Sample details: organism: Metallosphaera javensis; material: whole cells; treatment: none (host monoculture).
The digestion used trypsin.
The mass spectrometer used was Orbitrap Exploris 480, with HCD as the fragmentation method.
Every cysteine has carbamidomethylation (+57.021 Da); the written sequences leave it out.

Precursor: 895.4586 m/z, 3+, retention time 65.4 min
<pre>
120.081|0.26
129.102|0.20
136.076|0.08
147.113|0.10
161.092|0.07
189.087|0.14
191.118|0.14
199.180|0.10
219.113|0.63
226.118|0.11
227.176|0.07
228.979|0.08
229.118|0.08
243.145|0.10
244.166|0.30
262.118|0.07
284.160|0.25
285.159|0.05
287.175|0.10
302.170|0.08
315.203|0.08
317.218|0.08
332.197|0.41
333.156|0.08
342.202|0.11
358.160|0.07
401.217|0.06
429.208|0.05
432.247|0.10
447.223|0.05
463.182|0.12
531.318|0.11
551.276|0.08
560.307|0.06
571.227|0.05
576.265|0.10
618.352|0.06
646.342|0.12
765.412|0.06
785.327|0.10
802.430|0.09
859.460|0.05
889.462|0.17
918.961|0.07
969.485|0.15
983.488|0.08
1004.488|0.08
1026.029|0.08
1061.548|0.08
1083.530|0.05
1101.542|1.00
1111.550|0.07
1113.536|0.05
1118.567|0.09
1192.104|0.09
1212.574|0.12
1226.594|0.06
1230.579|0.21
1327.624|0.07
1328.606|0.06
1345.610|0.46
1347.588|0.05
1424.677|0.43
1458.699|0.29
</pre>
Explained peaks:
mz,ion
147.113,y1 +K
244.166,y2 +P
315.203,y3 +A
618.352,y6 +TTT
765.412,y7 +F
983.488,y9 +SM
1111.550,y10 +Q
1327.624,y12 +TD
1424.677,y13 +P
918.961,y17^2+
969.485,y18^2+ +T
1026.029,y19^2+ +L
1061.548,y20^2+ +A
1118.567,y21^2+ +N
1192.104,y22^2+ +F
189.087,b2 +TS
302.170,b3 +I
129.102,y1-H2O
284.160,b3-H2O
161.092,a2
889.462,precursor-H2O^3+
285.159,int. GLN
333.156,int. FNA
120.081,imm F
Call: TSIFNALTGLNKPTDQSMFTTTAPK
Probability correct: 99%
Chemical formula: C118H190N30O39S; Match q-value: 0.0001; Precursor neutral mass: 2683.354 Da